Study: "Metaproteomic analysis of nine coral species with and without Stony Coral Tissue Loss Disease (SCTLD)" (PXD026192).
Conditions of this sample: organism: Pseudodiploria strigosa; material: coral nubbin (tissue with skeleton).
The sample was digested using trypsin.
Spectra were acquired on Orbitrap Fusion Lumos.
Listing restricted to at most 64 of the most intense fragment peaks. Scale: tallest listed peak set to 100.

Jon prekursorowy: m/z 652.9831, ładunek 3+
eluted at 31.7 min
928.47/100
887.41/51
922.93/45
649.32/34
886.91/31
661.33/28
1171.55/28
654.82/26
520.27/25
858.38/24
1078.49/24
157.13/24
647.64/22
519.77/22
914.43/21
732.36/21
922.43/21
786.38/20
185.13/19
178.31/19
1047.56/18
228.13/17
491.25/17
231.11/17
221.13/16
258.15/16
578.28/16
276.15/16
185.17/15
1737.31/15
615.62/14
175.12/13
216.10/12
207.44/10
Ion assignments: 157.13 -> a2 | 185.13 -> b2 | 258.15 -> y2-H2O | 276.15 -> y2 | 491.25 -> y4 | 578.28 -> y5 | 649.32 -> y6 | 654.82 -> b11 2+ | 786.38 -> y7 | 886.91 -> y15 2+ | 887.41 -> y15 2+ isotope | 922.43 -> y16 2+ | 1171.55 -> b10
ID: LADELRSEQEHASSQEK, probability 0.90
Molecular formula: C79H129N25O33; Calculated mass: 1955.9185 Da; Precursor error: +4.6 ppm; Intensity explained: 39%; Backbone bonds with an ion: 7 of 16; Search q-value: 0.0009